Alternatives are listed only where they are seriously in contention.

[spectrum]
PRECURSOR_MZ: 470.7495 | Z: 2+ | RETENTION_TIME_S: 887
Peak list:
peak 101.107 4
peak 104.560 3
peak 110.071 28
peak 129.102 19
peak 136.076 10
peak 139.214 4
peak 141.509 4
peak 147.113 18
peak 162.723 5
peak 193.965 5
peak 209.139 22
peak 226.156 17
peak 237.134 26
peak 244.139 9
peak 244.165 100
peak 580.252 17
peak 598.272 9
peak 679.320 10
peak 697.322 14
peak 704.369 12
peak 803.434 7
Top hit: HVEMTVPK (0.99)
Modifications: none | Mass error: -0.4 ppm | Explained intensity: 84% | Bond coverage: 5 of 7 | Protein: Tyrosine-protein kinase BAZ1B (XELAEV_18011800mg, A0A974DMJ9) | Residues: 946-953 | Residues the ladder does not order: E3-T5
What each peak is: 101.107 immonium K; 110.071 immonium H; 129.102 y1-H2O; 147.113 y1; 209.139 a2; 226.156 y2-H2O; 237.134 b2; 244.165 y2; 580.252 b5-H2O; 598.272 b5; 679.320 b6-H2O; 704.369 y6; 803.434 y7

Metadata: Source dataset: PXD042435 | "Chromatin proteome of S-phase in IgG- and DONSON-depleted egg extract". Sample organism: Xenopus laevis. Sample details: material: egg extract replicating chromatin; fraction: band 04. The digesting enzyme was trypsin. Acquisition was done on Orbitrap Fusion Lumos.